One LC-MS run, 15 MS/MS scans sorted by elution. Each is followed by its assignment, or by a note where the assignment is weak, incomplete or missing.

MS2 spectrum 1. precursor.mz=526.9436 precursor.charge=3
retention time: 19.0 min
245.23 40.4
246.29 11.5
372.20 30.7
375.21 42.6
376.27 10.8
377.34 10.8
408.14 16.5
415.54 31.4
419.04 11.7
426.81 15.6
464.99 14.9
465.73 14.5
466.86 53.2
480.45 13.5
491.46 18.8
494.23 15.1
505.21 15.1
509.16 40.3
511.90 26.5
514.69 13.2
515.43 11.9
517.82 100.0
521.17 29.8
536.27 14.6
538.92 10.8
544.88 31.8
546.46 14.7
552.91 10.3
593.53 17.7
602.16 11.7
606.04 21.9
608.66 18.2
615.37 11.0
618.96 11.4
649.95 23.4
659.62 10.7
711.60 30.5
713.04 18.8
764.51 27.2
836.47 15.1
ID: (+229.16)-YGHGVSEEDK(+229.16)
Assignment confidence: uncertain, 55%
Could also be: anything else [uncertain, 45%]
Measured neutral mass: 1577.809 Da
Annotated peaks:
375.21 → y4++
544.88 → b8++
415.54 → b6++
372.20 → b5++
521.17 → parent-H2O+++
491.46 → y2+
836.47 → y5+
480.45 → b7++
419.04 → y5++

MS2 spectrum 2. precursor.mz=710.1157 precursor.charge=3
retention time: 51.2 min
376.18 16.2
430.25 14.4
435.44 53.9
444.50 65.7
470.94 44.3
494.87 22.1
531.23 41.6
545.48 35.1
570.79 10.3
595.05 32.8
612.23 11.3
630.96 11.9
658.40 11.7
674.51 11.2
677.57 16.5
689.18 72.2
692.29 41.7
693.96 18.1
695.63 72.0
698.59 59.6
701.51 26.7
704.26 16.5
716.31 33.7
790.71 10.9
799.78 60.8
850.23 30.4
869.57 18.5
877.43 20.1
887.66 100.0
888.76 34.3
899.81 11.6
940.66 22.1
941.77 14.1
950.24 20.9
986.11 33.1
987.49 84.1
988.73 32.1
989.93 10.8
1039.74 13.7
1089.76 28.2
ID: (+229.16)-TVTPAK(+42.01)AVTTPGK(+229.16)K(+229.16)
Assignment confidence: secure, 99%
Modifications: a TMT 6/10/11-plex tag on the N-terminus, acetylation on K6, a TMT 6/10/11-plex tag on K13 and a TMT 6/10/11-plex tag on K14
Chemical formula: C88[13C]12H173N20[15N]3O26
Explained intensity: 60%
Measured neutral mass: 2127.325 Da
Annotated peaks:
887.66 → y4+
444.50 → y4++
799.78 → y11++
698.59 → b12++
435.44 → b6++
470.94 → b7++
545.48 → y6++
888.76 → y4+ isotope
595.05 → y7++
988.73 → y5+
850.23 → y12++
1089.76 → y6+
494.87 → y5++
940.66 → b7+
877.43 → b13++
869.57 → b6+
704.26 → parent-H2O+++
376.18 → y1+
430.25 → b2+
941.77 → b7+ isotope
1039.74 → b8+
899.81 → y13++
790.71 → y3+ or y11-H2O++
570.79 → b9++

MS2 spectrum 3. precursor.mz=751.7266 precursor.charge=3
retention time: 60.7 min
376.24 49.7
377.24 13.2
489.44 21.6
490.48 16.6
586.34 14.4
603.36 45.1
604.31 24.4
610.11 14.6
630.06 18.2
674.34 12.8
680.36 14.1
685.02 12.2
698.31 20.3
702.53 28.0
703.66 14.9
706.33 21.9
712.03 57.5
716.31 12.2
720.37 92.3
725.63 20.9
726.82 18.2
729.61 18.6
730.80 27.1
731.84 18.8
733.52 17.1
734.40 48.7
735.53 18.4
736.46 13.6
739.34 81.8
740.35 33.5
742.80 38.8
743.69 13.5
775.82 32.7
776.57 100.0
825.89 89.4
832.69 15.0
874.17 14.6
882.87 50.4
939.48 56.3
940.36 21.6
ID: unidentified
Measured neutral mass: 2252.158 Da

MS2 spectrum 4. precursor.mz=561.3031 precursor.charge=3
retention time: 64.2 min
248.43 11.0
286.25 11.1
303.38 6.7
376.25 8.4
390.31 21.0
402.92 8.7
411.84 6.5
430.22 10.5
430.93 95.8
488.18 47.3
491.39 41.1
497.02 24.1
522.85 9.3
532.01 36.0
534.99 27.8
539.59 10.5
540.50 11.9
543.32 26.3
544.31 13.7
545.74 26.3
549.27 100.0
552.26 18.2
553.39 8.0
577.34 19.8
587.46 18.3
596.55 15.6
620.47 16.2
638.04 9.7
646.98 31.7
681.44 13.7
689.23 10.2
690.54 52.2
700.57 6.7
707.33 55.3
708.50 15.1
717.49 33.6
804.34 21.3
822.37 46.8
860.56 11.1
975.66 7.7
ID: (+229.16)-SFLLK(+42.01)DSETSQR
Assignment confidence: secure, 99%
Modifications: a TMT 6/10/11-plex tag on the N-terminus and acetylation on K5
Chemical formula: C70[13C]4H121N18[15N]O25
Explained intensity: 75%
Measured neutral mass: 1680.887 Da
Annotated peaks:
549.27 → a3+
430.93 → b5++
707.33 → y6+
690.54 → b4+ or b10++
488.18 → b6++
822.37 → y7+
491.39 → y4+
532.01 → b7++
646.98 → b9++
497.02 → y8++
390.31 → y3+
577.34 → b3+
587.46 → b8-H2O++
620.47 → y5+
596.55 → b8++
708.50 → y6+ isotope
681.44 → b10-H2O++
286.25 → y2-NH3+
860.56 → b5+
638.04 → b9-H2O++
522.85 → b7-H2O++
402.92 → y7-H2O++
975.66 → b6+
303.38 → y2+
411.84 → y7++

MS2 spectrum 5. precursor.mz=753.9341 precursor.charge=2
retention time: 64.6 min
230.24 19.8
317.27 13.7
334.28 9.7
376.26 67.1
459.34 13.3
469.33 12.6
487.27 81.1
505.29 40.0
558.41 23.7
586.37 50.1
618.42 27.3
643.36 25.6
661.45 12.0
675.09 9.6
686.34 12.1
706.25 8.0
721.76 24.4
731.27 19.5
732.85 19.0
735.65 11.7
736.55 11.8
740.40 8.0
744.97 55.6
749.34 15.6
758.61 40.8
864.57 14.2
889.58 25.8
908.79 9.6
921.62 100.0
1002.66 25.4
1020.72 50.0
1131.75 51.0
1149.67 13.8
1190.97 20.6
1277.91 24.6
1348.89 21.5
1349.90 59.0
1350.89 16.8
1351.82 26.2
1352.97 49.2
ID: (+229.16)-SK(+42.01)VGDMLEK(+229.16)
Assignment confidence: secure, 99%
Modifications: a TMT 6/10/11-plex tag on the N-terminus, acetylation on K2 and a TMT 6/10/11-plex tag on K9
Chemical formula: C60[13C]8H117N13[15N]2O20S
Explained intensity: 67%
Measured neutral mass: 1505.854 Da
Annotated peaks:
921.62 → y6+
487.27 → b2+
376.26 → y1+
744.97 → parent-H2O++
1131.75 → b8+
586.37 → b3+
1020.72 → y7+
758.61 → b5+
505.29 → y2+
618.42 → y3+
889.58 → b6+
643.36 → b4+
1002.66 → b7+
558.41 → a3+
1190.97 → y8+
749.34 → y4+
864.57 → y5+
317.27 → b1+
459.34 → a2+
469.33 → b2-H2O+
740.40 → b5-H2O+

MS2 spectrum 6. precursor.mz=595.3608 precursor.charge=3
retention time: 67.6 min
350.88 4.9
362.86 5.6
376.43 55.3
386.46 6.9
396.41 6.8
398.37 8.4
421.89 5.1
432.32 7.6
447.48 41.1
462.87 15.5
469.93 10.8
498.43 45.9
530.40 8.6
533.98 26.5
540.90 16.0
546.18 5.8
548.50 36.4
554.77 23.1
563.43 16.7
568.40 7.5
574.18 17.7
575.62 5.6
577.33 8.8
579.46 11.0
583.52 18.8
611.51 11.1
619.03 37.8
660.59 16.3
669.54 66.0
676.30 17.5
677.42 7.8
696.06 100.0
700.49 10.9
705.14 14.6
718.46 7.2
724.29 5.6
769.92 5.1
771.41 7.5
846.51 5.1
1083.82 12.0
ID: (+229.16)-APQVVAEAAK(+42.01)TAK(+229.16)
Assignment confidence: secure, 99%
Modifications: a TMT 6/10/11-plex tag on the N-terminus, acetylation on K10 and a TMT 6/10/11-plex tag on K13
Chemical formula: C74[13C]8H140N18[15N]2O23
Explained intensity: 67%
Measured neutral mass: 1783.061 Da
Annotated peaks:
696.06 → b12-H2O++
669.54 → b11++
376.43 → y1+
498.43 → a3+ or b8++
447.48 → y2+
619.03 → b10++
548.50 → y3+
533.98 → b9++
660.59 → b11-H2O++
462.87 → b7++
705.14 → b12++
700.49 → y4-H2O+
530.40 → y3-H2O+
398.37 → b2+ or b6++
718.46 → y4+
421.89 → y6-H2O++

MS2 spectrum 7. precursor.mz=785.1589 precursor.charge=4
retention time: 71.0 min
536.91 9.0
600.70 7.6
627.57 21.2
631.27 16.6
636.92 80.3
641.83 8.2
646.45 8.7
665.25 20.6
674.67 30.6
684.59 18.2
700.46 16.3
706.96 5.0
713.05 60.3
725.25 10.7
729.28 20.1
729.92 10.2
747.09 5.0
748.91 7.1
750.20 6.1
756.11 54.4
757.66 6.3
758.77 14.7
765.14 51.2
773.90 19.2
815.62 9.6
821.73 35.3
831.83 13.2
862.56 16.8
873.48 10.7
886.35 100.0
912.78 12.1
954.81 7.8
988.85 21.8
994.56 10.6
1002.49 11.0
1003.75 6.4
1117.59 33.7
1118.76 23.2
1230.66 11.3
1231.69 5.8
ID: (+229.16)-K(+229.16)GEK(+42.01)EQQEAIEHIDEVQNEIDR
Assignment confidence: secure, 99%
Modifications: a TMT 6/10/11-plex tag on the N-terminus, a TMT 6/10/11-plex tag on K1 and acetylation on K4
Chemical formula: C127[13C]8H219N35[15N]2O48
Explained intensity: 76%
Measured neutral mass: 3136.606 Da
Annotated peaks:
886.35 → b11++
636.92 → b12+++
713.05 → b14+++
756.11 → b15+++
765.14 → b9++
821.73 → b10++
1117.59 → y9+
674.67 → b13+++
1118.76 → y9+ isotope
988.85 → b21+++
627.57 → b2-NH3+
665.25 → b7++
684.59 → y11++
912.78 → b19+++
1230.66 → y10+
1002.49 → y8+
873.48 → y7+
536.91 → b5++
646.45 → y5+
954.81 → b12++
748.91 → y12++
1231.69 → y10+ isotope

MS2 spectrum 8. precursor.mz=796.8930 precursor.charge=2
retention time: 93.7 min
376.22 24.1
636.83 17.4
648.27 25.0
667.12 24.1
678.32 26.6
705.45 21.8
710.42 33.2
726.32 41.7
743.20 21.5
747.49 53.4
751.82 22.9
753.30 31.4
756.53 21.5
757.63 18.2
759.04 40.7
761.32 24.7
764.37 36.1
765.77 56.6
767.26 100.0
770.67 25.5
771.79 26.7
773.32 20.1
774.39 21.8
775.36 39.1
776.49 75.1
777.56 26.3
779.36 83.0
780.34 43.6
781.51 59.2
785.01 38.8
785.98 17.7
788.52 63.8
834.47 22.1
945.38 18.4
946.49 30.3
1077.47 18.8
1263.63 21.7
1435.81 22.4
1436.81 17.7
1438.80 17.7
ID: (+229.16)-TWMWWHNFR
Assignment confidence: probable, 85%
Could also be: anything else [outside chance, 15%]
Modifications: a TMT 6/10/11-plex tag on the N-terminus
Chemical formula: C75[13C]4H102N19[15N]O14S
Explained intensity: 8%
Measured neutral mass: 1591.771 Da
Annotated peaks:
759.04 → y5+
648.27 → b3+
834.47 → b4+
945.38 → y6+

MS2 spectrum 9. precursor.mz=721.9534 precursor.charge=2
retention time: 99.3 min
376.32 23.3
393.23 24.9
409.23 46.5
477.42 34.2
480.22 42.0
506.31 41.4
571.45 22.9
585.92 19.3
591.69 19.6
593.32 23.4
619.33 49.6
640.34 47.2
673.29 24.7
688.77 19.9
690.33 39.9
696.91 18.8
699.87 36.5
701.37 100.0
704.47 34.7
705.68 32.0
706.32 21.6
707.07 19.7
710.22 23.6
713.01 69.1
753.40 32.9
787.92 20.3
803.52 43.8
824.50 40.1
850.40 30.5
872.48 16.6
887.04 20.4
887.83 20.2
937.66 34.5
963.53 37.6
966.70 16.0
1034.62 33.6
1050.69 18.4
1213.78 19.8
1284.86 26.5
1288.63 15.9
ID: (+229.16)-YLIALYTK(+229.16)
Assignment confidence: secure, 99%
Modifications: a TMT 6/10/11-plex tag on the N-terminus and a TMT 6/10/11-plex tag on K8
Chemical formula: C65[13C]8H117N11[15N]2O16
Explained intensity: 41%
Measured neutral mass: 1441.892 Da
Annotated peaks:
713.01 → parent-H2O++
619.33 → b3+
640.34 → y3+
803.52 → b5+
506.31 → b2+
824.50 → y5+
690.33 → b4+
937.66 → y6+
477.42 → y2+
753.40 → y4+
393.23 → b1+
376.32 → y1+
1050.69 → y7+
966.70 → b6+

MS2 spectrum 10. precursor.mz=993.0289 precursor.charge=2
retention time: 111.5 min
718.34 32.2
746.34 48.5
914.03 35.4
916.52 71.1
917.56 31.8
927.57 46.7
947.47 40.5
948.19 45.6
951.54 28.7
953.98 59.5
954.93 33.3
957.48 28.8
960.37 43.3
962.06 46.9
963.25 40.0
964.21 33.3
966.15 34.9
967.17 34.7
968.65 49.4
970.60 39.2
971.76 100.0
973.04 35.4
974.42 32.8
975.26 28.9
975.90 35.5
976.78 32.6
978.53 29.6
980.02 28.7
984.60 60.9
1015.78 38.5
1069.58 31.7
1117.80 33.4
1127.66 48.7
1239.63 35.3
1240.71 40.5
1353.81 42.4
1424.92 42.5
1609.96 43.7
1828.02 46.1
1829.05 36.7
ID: (+229.16)-FGQFC(+57.02)TVGILINSGSR
Assignment confidence: uncertain, 60%
Could also be: anything else [uncertain, 40%]
Measured neutral mass: 1984.043 Da
Annotated peaks:
916.52 → y9+
746.34 → y7+
970.60 → b6+
1015.78 → y10+
1239.63 → b9+
917.56 → y9+ isotope
1069.58 → b7+

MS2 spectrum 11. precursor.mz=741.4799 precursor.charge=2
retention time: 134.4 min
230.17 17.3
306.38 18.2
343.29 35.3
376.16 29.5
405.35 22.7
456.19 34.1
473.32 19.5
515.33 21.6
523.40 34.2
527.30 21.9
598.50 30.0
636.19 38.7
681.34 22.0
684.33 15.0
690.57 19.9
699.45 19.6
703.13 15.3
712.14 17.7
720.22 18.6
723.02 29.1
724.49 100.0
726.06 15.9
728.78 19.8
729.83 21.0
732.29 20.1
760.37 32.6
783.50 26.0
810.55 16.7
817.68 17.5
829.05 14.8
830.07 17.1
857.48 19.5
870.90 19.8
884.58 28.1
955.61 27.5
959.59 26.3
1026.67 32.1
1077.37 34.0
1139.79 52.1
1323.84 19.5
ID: (+229.16)-IIAATFLFK(+229.16)
Assignment confidence: secure, 99%
Modifications: a TMT 6/10/11-plex tag on the N-terminus and a TMT 6/10/11-plex tag on K9
Chemical formula: C68[13C]8H122N12[15N]2O15
Explained intensity: 38%
Measured neutral mass: 1480.945 Da
Annotated peaks:
1139.79 → y8+
343.29 → b1+
523.40 → y2+
456.19 → b2+
1026.67 → y7+
598.50 → b4+
376.16 → y1+
884.58 → y5+
955.61 → y6+
959.59 → b7+
783.50 → y4+
527.30 → b3+
699.45 → b5+

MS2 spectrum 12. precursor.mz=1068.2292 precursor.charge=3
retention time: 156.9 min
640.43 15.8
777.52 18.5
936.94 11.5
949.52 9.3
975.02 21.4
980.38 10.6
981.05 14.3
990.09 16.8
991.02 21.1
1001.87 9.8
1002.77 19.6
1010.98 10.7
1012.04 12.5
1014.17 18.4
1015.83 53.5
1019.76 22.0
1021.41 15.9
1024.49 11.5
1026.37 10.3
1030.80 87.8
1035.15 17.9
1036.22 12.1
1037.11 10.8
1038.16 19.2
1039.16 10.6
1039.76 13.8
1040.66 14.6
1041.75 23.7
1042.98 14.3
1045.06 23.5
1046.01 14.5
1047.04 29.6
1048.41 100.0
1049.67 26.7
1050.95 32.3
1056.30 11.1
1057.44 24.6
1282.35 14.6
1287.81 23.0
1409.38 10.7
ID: (+229.16)-TNTPADVFIVFTDNETFAGGVHPAIALR
Assignment confidence: uncertain, 60%
Could also be: anything else [uncertain, 40%]
Measured neutral mass: 3201.666 Da
Annotated peaks:
1287.81 → b10+
777.52 → y7+
640.43 → y6+
1282.35 → b22++

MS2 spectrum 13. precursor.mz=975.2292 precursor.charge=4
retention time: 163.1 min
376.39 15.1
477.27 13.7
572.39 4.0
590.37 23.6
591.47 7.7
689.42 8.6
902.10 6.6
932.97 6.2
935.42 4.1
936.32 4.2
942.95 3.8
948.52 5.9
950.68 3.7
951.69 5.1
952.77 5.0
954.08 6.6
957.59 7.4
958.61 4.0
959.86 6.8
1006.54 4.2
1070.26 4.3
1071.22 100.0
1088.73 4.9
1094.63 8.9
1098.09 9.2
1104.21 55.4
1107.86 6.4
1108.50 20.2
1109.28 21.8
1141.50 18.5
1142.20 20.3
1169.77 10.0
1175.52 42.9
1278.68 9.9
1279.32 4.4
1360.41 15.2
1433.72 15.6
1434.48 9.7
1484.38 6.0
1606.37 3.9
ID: (+229.16)-FSDAGQPM(+15.99)SFVLEFHFEPNEYFTNEVLTK(+229.16)
Assignment confidence: uncertain, 60%
Could also be: anything else [uncertain, 40%]
Measured neutral mass: 3896.888 Da
Annotated peaks:
590.37 → y3+
1108.50 → b17++
376.39 → y1+
477.27 → y2+
689.42 → y4+
591.47 → y3+ isotope
572.39 → y3-H2O+

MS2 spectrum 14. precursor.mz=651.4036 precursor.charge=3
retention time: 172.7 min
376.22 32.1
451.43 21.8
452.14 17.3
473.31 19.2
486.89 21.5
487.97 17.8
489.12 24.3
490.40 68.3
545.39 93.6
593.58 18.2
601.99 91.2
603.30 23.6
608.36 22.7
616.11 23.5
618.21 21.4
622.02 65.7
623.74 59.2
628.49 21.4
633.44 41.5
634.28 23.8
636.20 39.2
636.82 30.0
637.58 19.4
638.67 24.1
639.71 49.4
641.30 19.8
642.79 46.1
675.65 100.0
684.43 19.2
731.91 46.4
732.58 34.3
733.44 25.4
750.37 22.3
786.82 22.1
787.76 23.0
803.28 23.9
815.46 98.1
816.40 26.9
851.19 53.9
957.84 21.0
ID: (+229.16)-VFSNVSIILFLNK(+229.16)
Assignment confidence: secure, 99%
Modifications: a TMT 6/10/11-plex tag on the N-terminus and a TMT 6/10/11-plex tag on K13
Chemical formula: C88[13C]8H156N18[15N]2O22
Explained intensity: 37%
Measured neutral mass: 1951.189 Da
Annotated peaks:
675.65 → b10++
545.39 → y7++ or b8++
601.99 → b9++
490.40 → y2+
731.91 → b11++
376.22 → y1+
489.12 → y6++ or b7++
638.67 → y9++
603.30 → y3+
750.37 → y4+
473.31 → y2-NH3+

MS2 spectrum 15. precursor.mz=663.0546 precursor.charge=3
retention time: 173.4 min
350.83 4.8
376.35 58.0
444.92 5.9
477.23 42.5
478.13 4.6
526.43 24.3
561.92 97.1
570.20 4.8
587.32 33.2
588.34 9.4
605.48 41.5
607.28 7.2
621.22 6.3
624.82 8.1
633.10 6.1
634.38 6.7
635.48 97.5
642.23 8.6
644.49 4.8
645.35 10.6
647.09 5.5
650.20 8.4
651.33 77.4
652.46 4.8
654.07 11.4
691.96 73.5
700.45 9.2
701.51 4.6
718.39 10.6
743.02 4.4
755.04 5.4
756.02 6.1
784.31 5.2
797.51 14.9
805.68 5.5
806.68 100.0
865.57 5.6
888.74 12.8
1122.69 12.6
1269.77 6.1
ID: (+229.16)-IWPYVYAFLQTK(+229.16)
Assignment confidence: secure, 99%
Modifications: a TMT 6/10/11-plex tag on the N-terminus and a TMT 6/10/11-plex tag on K12
Chemical formula: C94[13C]8H149N17[15N]2O21
Explained intensity: 72%
Measured neutral mass: 1986.142 Da
Annotated peaks:
806.68 → b11++
635.48 → b8++
561.92 → b7++
691.96 → b9++
376.35 → y1+
477.23 → y2+
605.48 → y3+
526.43 → b6++
797.51 → b11-H2O++
888.74 → b5+
1122.69 → b7+
718.39 → y4+
700.45 → y4-H2O+
1269.77 → b8+
756.02 → b10++
444.92 → b5++
865.57 → y5+
478.13 → y2+ isotope

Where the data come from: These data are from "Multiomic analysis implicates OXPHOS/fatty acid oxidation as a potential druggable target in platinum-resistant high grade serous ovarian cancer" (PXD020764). The sample derives from Homo sapiens. Cell lysates digested, acetyl-lysine peptides enriched with an antibody, TMT-10plex labelled with a pooled bridge channel, analysed by LC-MS/MS on an Orbitrap Fusion. The sample: material: cells; health: high grade serous ovarian cancer; extract: acetyl-lysine peptide enrichment (acetylome); multiplexed conditions: cell line pairs (platinum-sensitive and resistant), carboplatin 8 h, 24 h or vehicle, plus bridge channel. The proteins had been digested by trypsin. The fragmentation method was CID, and the measurements were made on Orbitrap Fusion. Fragment tolerance: 0.5 m/z.